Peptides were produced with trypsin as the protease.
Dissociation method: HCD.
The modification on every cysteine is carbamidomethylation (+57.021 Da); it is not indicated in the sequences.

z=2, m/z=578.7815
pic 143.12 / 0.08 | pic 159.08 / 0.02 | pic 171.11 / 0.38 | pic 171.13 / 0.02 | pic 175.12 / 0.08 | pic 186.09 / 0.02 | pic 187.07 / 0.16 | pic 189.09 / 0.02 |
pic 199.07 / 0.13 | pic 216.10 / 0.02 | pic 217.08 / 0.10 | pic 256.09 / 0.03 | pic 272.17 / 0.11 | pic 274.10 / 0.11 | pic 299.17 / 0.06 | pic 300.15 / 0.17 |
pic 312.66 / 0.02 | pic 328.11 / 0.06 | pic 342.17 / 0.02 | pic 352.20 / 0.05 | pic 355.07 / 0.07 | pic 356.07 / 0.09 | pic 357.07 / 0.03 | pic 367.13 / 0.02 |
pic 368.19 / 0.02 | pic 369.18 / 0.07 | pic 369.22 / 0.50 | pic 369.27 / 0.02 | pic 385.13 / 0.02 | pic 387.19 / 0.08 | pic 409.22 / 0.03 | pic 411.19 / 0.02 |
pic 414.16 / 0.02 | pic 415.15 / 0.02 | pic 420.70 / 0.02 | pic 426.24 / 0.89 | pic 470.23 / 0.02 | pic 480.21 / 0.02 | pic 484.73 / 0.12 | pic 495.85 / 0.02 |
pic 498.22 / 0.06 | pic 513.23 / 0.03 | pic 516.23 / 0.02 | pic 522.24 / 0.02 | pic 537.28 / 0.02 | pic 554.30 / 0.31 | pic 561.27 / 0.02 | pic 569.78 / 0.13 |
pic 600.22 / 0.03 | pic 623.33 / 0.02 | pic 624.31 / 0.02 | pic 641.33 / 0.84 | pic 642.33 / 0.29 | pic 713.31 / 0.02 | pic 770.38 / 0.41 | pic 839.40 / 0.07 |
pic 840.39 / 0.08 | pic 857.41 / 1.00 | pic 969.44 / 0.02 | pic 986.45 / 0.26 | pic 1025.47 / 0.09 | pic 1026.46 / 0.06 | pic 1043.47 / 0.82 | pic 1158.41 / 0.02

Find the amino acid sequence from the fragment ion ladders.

The precursor appears at m/z 578.7815 with charge 2+; its neutral mass is 1155.548 Da.

The y-ion series, read from the C-terminus, with a start of 19.018 (water plus a proton):
y1 175.12: +156.10 = R
y2 272.17: +97.05 = P
y3 369.22: +97.05 = P
y4 426.24: +57.02 = G
y5 554.30: +128.06 = Q
y6 641.33: +87.03 = S
y7 770.38: +129.05 = E
y8 857.41: +87.03 = S
y9 986.45: +129.04 = a mass that would fit E
y10 1043.47: +57.02 = G
Mass difference, last y ion to MH+: 113.09 = L/I

The b series goes from the N-terminus, and its starting value is a proton (1.007):
b2 171.11: +170.10 = maybe A + V, or G + L/I; order not shown
b3 300.15: +129.04 = a mass that would fit E
b4 387.19: +87.04 = S
b5 516.23: +129.04 = E

These steps get as far as LG[129.04 Da]SESQGPPR, leaving the gaps open. I and L are not distinguished.

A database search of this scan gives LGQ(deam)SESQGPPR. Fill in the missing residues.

Q(deam) weighs 129.043, for the gap of 129.04.
Peptide mass: 1155.552 Da (calculated).

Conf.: very high
Annotation: y1 175.12, y2 272.17, y3 369.22, y4 426.24, y5 554.30, y6 641.33, y7 770.38, y8 857.41, y9 986.45, y10 1043.47, y10^2+ 522.24, b2 171.11, b3 300.15, b4 387.19, b5 516.23, y3-NH3 352.20, y4-NH3 409.22, y5-NH3 537.28, y6-H2O 623.33, y6-NH3 624.31, y6-NH3^2+ 312.66, y8-H2O 839.40, y9-H2O^2+ 484.73, y10-H2O^2+ 513.23, b4-H2O 369.18, b5-H2O 498.22, b7-H2O 713.31, a2 143.12, precursor-H2O^2+ 569.78, internal GQ(deam)-CO 159.08, internal QG 186.09, internal GQ(deam) 187.07, internal Q(deam)S-CO 189.09, internal Q(deam)S-H2O 199.07, internal SQ 216.10, internal Q(deam)S 217.08, internal GQ(deam)S-H2O 256.09, internal GQ(deam)S 274.10